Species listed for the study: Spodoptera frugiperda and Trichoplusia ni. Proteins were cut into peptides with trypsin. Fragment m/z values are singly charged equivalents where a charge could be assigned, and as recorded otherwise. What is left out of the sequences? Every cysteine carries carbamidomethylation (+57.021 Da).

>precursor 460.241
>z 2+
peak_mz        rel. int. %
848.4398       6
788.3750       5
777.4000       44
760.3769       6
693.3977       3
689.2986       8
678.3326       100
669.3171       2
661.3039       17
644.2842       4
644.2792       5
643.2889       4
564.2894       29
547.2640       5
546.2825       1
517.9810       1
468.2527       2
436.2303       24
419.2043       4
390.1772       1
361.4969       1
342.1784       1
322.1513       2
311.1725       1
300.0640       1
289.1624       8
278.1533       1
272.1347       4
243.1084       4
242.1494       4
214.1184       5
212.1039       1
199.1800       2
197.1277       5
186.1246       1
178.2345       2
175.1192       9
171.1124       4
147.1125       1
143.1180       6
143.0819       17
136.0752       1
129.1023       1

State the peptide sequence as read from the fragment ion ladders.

The 2+ precursor at m/z 460.241 corresponds to a neutral mass of 918.467 Da.

Here is the y series, read from the C-terminus and starting from water plus a proton (19.018):
y1 175.1192: +156.1014 = R
y2 289.1624: +114.0432 = N
y3 436.2303: +147.0679 = F
y4 564.2894: +128.0591 = Q
y5 678.3326: +114.0432 = N
y6 777.4000: +99.0674 = V
y7 848.4398: +71.0398 = A
MH+ minus the last y ion: 71.03 = A

b series, N-terminal end first, starting from the mass of a proton (1.007):
b2 143.0819: +142.0746 = tentatively A + A
b3 242.1494: +99.0675 = V

Matched peptide: AAVNQFNR. Calculated mass: 918.467 Da.

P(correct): 99%
Fragment matches: 175.1192: y1, 289.1624: y2, 436.2303: y3, 564.2894: y4, 678.3326: y5, 777.4000: y6, 848.4398: y7, 143.0819: b2, 242.1494: b3, 272.1347: y2-NH3, 419.2043: y3-NH3, 546.2825: y4-H2O, 547.2640: y4-NH3, 661.3039: y5-NH3, 760.3769: y6-NH3, 143.1180: int. AV-CO, 171.1124: int. AV, 186.1246: int. VN-CO, 214.1184: int. VN, 243.1084: int. NQ, 342.1784: int. VNQ, 390.1772: int. NQF